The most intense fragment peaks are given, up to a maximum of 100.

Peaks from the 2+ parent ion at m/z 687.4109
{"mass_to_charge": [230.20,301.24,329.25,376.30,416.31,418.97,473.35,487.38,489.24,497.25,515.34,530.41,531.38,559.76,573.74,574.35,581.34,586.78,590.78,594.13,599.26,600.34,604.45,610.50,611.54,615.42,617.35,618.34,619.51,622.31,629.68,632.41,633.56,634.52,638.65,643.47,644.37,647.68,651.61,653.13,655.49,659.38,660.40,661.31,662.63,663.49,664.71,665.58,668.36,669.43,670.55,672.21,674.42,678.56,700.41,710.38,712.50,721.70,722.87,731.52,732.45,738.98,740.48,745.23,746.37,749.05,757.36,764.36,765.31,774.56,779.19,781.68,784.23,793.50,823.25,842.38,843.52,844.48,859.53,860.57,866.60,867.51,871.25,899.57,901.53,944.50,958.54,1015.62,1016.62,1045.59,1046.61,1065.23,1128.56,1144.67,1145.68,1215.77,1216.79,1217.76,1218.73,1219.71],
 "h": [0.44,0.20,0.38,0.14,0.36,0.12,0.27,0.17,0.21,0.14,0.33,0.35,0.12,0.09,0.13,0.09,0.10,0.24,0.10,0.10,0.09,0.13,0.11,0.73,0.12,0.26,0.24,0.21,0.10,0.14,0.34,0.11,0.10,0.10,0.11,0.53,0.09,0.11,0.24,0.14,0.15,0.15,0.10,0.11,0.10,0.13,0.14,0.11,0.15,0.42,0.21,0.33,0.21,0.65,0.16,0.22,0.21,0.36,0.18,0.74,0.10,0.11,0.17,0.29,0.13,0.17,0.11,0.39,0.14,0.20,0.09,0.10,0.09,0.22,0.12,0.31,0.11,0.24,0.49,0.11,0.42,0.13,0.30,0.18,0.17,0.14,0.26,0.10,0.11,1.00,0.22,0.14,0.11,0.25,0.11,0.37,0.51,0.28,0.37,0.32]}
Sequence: [TMT6plex]-VSVQGGSGPK[TMT6plex] (99%)
Modifications: a TMT 6/10/11-plex tag on the N-terminus and a TMT 6/10/11-plex tag on K10 | Formula: C54[13C]8H106N14[15N]2O18 | Calculated monoisotopic mass: 1372.8080 Da | Precursor error: -0.6 ppm | Intensity explained: 36% | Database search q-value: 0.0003 | Residues whose order the peaks leave open: none
Peak assignments: [(301.24, "a1+"), (329.25, "b1+"), (376.30, "y1+"), (416.31, "b2+"), (473.35, "y2+"), (487.38, "a3+"), (515.34, "b3+"), (530.41, "y3+"), (531.38, "y3+ 13C"), (615.42, "a4+"), (617.35, "y4+"), (643.47, "b4+"), (644.37, "b4+ 13C"), (674.42, "y5+"), (678.56, "precursor-H2O++"), (700.41, "b5+"), (731.52, "y6+"), (732.45, "y6+ 13C"), (740.48, "b6-NH3+"), (844.48, "b7+"), (859.53, "y7+"), (860.57, "y7+ 13C"), (901.53, "b8+"), (958.54, "y8+"), (1045.59, "y9+"), (1046.61, "y9+ 13C")]

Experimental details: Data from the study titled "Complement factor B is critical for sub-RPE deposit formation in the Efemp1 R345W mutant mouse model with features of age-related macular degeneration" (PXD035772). The sample originates from Mus musculus. Proteins were proteolysed with trypsin. Fragmentation: CID; instrument: Orbitrap Fusion Lumos. Expect fragment mass errors of up to 0.5 m/z.